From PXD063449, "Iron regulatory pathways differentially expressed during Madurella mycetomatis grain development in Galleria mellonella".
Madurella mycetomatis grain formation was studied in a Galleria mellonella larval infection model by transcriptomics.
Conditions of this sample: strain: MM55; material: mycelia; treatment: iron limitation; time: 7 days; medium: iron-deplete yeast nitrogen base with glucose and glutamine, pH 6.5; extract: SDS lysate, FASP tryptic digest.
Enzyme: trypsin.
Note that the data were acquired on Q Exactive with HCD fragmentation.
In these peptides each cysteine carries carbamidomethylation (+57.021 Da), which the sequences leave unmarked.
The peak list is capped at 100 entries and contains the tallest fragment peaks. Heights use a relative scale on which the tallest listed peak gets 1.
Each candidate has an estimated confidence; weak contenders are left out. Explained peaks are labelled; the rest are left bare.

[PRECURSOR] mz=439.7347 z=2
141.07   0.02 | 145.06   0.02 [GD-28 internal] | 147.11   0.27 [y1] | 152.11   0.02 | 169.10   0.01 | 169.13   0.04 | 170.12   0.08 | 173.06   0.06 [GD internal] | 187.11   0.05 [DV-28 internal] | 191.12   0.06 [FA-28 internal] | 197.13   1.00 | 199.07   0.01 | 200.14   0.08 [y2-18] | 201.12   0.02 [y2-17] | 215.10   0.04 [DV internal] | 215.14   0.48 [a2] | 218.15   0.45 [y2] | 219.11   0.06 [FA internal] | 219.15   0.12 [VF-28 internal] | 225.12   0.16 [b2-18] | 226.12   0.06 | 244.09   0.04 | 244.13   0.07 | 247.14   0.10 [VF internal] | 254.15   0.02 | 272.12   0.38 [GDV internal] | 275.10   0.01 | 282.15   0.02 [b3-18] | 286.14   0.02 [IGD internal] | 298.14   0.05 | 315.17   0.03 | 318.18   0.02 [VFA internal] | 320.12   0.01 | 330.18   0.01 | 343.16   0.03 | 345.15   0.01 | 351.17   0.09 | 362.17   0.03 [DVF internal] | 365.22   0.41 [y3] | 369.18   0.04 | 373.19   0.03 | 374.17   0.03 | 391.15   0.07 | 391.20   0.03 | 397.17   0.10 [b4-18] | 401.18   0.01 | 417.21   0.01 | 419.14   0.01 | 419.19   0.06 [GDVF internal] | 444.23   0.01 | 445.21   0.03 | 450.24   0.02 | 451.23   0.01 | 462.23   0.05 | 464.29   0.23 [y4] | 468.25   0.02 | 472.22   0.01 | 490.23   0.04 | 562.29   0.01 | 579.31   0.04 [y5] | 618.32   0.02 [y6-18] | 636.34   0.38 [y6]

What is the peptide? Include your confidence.
EIGDVFAK
Confidence: high, 99%

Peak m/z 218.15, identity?
Peak m/z 218.15 -> y2: the last 2 residues (AK), charge 1+.